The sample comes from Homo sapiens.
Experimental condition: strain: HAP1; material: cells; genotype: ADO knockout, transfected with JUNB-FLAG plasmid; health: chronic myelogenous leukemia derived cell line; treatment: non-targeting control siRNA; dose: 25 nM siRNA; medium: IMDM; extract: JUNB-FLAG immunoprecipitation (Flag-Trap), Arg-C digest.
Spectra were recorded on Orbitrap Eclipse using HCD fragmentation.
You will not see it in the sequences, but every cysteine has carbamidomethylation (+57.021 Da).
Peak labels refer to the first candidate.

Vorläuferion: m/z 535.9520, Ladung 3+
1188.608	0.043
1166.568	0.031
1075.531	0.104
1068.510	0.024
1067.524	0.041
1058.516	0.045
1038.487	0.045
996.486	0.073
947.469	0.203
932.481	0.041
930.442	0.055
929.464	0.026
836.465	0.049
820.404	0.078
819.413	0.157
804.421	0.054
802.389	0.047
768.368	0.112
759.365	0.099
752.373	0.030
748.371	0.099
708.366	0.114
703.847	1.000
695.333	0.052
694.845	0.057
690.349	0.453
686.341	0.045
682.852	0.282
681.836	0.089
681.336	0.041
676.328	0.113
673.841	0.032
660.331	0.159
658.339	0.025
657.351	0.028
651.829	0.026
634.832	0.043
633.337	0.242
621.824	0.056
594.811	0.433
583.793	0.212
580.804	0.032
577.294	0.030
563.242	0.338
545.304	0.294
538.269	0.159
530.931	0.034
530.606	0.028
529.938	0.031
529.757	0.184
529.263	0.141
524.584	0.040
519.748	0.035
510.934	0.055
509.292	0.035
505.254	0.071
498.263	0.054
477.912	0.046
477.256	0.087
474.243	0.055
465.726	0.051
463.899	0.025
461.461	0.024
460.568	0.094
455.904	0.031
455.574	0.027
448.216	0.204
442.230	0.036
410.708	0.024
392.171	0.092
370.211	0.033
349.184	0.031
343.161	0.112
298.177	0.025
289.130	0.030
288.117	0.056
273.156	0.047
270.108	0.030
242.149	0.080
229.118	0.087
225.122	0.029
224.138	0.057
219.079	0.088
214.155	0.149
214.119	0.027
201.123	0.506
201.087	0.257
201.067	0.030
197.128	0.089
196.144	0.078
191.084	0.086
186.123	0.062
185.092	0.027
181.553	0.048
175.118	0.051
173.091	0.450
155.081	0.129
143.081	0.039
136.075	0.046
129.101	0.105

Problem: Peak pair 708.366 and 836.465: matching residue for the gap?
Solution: Observed difference: 128.099. Matching residue: lysine (K). Residue mass: 128.095.

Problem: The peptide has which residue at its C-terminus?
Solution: Arginine (R)

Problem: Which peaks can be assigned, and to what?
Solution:
175.12: y1
349.18: y3
545.30: y5
273.16: y5 2+
708.37: y6
836.47: y7
996.49: y8
1067.52: y9
682.85: y12 2+
242.15: b2
690.35: y6-H2O
673.84: y12-H2O 2+
224.14: b2-H2O
225.12: b2-NH3
752.37: b7-H2O
214.16: a2
136.08: imm(Y)

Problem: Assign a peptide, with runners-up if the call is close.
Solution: {"QLPSLACKYPVSSR": "almost certain, 99%"}
Another precursor seems to contribute: AESMLQQADKLGCR [z=3] - b2 201.09, b3 288.12, y3 392.17, y4 505.25, y6 748.37, y7 819.41, y8 947.47, y9 1075.53, y10 1188.61